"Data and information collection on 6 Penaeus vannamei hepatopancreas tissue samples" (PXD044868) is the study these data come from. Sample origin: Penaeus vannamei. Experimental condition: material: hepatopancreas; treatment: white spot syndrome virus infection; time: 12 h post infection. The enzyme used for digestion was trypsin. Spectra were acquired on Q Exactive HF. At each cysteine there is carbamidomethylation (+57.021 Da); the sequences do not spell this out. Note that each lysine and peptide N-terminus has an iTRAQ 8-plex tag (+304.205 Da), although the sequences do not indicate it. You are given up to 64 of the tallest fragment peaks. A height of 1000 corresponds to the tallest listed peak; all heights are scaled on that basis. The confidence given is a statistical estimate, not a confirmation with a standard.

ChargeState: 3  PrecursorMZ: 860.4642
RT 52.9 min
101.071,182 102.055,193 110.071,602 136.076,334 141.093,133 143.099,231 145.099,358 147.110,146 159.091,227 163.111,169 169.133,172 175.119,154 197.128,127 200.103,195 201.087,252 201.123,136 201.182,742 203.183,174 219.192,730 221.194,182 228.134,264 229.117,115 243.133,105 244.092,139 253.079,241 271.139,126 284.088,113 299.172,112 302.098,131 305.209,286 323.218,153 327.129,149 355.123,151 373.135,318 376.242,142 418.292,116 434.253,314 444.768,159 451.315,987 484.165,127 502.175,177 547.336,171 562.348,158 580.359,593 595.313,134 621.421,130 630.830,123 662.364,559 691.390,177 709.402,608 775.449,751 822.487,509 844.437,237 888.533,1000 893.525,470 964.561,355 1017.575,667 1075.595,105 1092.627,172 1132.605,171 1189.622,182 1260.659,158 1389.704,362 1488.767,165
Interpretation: ELDLIENGAEVQAALEEK
P(correct): 99%
Molecular formula: C98[13C]14H187N27[15N]2O39
Explained intensity: 53%
Bonds covered: 13 of 17
Taxon: Penaeus vannamei
Measured neutral mass: 2578.371 Da
Order not shown by the fragments: N7-V11
Ions assigned: {"451.315": "y1 +K", "580.359": "y2 +E", "709.402": "y3 +E", "822.487": "y4 +L", "893.525": "y5 +A", "964.561": "y6 +A", "1092.627": "y7 +Q", "434.253": "b1 +E", "547.336": "b2 +L", "662.364": "b3 +D", "775.449": "b4 +L", "888.533": "b5 +I", "1017.575": "b6 +E", "562.348": "y2-H2O", "691.390": "y3-H2O", "1075.595": "y7-NH3", "200.103": "internal QA", "201.087": "internal AE", "201.123": "internal LD-CO", "228.134": "internal VQ", "229.117": "internal LD", "243.133": "internal IE", "244.092": "internal EN", "271.139": "internal QAA", "299.172": "internal VQA", "101.071": "imm Q", "102.055": "imm E"}